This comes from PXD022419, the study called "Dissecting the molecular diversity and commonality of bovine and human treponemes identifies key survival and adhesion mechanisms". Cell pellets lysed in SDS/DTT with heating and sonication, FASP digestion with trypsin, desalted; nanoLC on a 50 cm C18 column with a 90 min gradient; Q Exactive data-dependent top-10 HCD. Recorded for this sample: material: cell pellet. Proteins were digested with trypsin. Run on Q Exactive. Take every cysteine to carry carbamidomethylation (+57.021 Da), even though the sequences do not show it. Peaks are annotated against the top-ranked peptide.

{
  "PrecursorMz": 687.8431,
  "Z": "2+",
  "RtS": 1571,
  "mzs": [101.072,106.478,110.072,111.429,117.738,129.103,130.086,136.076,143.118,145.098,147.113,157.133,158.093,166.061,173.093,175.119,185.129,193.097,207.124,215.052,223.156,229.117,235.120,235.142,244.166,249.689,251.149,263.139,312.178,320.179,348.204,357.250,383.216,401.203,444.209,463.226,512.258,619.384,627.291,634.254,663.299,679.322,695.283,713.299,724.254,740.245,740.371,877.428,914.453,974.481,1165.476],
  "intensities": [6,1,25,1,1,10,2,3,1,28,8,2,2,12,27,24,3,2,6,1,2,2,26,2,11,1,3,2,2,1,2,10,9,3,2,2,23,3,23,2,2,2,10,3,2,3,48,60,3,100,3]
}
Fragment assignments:
- y1+, 175.119
- y2+, 312.178
- y3+, 383.216
- y4+, 512.258
- y5+, 627.291
- y6+, 740.371
- y7+, 877.428
- y8+, 974.481
- b2+, 173.093
- b4+, 401.203
- y1-NH3+, 158.093
- a2+, 145.098
- internal AL-CO, 157.133
- internal AL, 185.129
- internal PH-CO, 207.124
- internal HL-CO, 223.156
- internal LD, 229.117
- internal PH, 235.120
- internal HL, 251.149
- internal PHL, 348.204
- immonium H, 110.072
Putative peptide: TALDPHLDEAHR
Probability correct: 99%
PTMs: none | Elemental formula: C58H91N19O20 | Calculated monoisotopic mass: 1373.6688 Da | Precursor error: +2.1 ppm | Matched intensity: 79% | Cleavages seen: 9 of 11 | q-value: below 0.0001 | Neutral mass: 1373.672 Da | Order not fixed by the main ion series: T1-A2, L3-D4